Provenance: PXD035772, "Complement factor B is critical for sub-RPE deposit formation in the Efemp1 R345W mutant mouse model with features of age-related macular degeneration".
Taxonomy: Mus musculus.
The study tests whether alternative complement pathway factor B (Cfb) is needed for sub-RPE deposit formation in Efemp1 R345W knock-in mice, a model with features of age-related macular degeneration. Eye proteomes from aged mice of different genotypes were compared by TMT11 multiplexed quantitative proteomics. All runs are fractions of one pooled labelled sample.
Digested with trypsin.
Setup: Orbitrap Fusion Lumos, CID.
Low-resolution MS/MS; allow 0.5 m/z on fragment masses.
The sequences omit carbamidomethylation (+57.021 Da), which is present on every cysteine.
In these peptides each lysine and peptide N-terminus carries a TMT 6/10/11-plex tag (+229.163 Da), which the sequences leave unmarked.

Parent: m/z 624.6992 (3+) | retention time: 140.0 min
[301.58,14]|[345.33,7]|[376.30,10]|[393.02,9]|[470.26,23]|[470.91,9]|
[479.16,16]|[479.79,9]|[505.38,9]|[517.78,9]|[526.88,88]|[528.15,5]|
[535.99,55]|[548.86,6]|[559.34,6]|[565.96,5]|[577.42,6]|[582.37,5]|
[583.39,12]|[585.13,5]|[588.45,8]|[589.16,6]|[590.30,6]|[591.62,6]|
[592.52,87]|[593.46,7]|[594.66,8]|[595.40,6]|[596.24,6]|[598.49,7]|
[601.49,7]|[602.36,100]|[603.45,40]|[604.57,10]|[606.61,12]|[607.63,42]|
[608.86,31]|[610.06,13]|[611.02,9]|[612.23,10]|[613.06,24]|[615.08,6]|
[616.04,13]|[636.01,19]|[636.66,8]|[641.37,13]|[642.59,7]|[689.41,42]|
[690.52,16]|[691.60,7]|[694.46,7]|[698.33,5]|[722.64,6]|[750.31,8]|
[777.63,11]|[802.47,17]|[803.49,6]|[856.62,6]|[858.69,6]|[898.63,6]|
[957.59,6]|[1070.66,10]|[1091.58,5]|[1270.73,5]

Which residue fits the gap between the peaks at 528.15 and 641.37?
A residue mass of 113.08, that of leucine or isoleucine (L/I), matches the observed gap of 113.22.

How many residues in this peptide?
Number of residues: 13.

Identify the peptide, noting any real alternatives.
NPSISQTLLSPEK - 99%

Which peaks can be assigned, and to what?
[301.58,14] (none)|[345.33,7] (y4^2)|[376.30,10] (y1)|[393.02,9] (none)|[470.26,23] (b7-18^2)|[470.91,9] (none)|
[479.16,16] (b7^2)|[479.79,9] (none)|[505.38,9] (y2)|[517.78,9] (none)|[526.88,88] (b8-18^2)|[528.15,5] (b3)|
[535.99,55] (b8^2)|[548.86,6] (none)|[559.34,6] (none)|[565.96,5] (none)|[577.42,6] (none)|[582.37,5] (none)|
[583.39,12] (b9-18^2)|[585.13,5] (none)|[588.45,8] (none)|[589.16,6] (none)|[590.30,6] (none)|[591.62,6] (none)|
[592.52,87] (b9^2)|[593.46,7] (none)|[594.66,8] (none)|[595.40,6] (none)|[596.24,6] (none)|[598.49,7] (none)|
[601.49,7] (none)|[602.36,100] (y3)|[603.45,40] (y3 isotope)|[604.57,10] (none)|[606.61,12] (none)|[607.63,42] (none)|
[608.86,31] (none)|[610.06,13] (none)|[611.02,9] (none)|[612.23,10] (none)|[613.06,24] (none)|[615.08,6] (none)|
[616.04,13] (none)|[636.01,19] (b10^2)|[636.66,8] (none)|[641.37,13] (b4)|[642.59,7] (none)|[689.41,42] (y4)|
[690.52,16] (y4 isotope)|[691.60,7] (none)|[694.46,7] (none)|[698.33,5] (none)|[722.64,6] (none)|[750.31,8] (none)|
[777.63,11] (none)|[802.47,17] (y5)|[803.49,6] (y5 isotope)|[856.62,6] (none)|[858.69,6] (none)|[898.63,6] (none)|
[957.59,6] (b7)|[1070.66,10] (b8)|[1091.58,5] (none)|[1270.73,5] (b10)

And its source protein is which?
Proteasome activator complex subunit 4 (Psme4, Q5SSW2), residues 1112 to 1124.